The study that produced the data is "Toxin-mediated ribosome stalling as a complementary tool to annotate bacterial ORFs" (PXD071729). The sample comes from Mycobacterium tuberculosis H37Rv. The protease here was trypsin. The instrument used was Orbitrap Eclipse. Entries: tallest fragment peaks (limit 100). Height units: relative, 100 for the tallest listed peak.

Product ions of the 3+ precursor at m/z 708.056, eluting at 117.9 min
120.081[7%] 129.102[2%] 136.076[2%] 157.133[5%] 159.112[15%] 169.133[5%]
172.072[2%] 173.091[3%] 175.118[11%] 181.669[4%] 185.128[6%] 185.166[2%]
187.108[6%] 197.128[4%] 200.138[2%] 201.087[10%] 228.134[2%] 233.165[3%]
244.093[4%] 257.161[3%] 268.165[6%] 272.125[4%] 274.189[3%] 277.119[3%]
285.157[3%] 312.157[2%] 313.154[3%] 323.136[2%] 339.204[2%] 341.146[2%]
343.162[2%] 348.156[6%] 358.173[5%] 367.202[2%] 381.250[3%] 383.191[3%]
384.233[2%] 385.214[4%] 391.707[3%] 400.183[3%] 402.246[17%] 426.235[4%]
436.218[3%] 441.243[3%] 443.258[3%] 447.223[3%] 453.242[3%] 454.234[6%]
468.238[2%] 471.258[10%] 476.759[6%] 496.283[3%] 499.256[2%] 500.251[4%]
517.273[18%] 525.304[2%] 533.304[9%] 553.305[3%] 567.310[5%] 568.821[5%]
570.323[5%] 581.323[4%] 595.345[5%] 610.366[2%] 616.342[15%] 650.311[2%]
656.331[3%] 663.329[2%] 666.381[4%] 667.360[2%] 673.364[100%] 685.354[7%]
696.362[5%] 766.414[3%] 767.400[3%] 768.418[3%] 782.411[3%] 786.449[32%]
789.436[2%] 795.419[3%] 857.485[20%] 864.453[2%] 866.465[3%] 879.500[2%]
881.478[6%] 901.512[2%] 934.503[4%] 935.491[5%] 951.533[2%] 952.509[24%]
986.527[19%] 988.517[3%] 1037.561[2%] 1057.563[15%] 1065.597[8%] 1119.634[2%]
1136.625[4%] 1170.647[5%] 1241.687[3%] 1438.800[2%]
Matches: {"SVGNIVDPVALAEALGVDQVR": 0.99}
Elemental formula: C92H156N26O31
Calculated monoisotopic mass: 2121.1430 Da
Intensity explained: 76%
Protein: Methionine--tRNA ligase (metG, P9WFU5)
Location: 303-323
Neutral mass: 2121.146 Da
Order taken from the database: S1-V2, G3-N4
Peak labels: 175.118 (y1+); 274.189 (y2+); 402.246 (y3+); 517.273 (y4+); 616.342 (y5+); 673.364 (y6+); 786.449 (y7+); 857.485 (y8+); 986.527 (y9+); 1057.563 (y10+); 1170.647 (y11+); 1241.687 (y12+); 187.108 (b2+); 358.173 (b4+); 471.258 (b5+); 570.323 (b6+); 685.354 (b7+); 782.411 (b8+); 881.478 (b9+); 952.509 (b10+); 1065.597 (b11+); 1136.625 (b12+); 257.161 (y2-NH3+); 384.233 (y3-H2O+); 385.214 (y3-NH3+); 500.251 (y4-NH3+); 656.331 (y6-NH3+); 768.418 (y15-NH3++); 341.146 (b4-NH3+); 453.242 (b5-H2O+); 454.234 (b5-NH3+); 553.305 (b6-NH3+); 864.453 (b9-NH3+); 934.503 (b10-H2O+); 935.491 (b10-NH3+); 159.112 (a2+); 157.133 (int. AL-CO); 169.133 (int. PV-CO); 172.072 (int. GN); 173.091 (int. AE-CO); 185.128 (int. AL); 197.128 (int. PV); 200.138 (int. NI-CO); 201.087 (int. AE); 228.134 (int. NI); 244.093 (int. DQ); 268.165 (int. PVA); 272.125 (int. AEA); 285.157 (int. GNI); 312.157 (int. VDP); 343.162 (int. VDQ); 381.250 (int. PVAL); 383.191 (int. DPVA); 400.183 (int. GVDQ)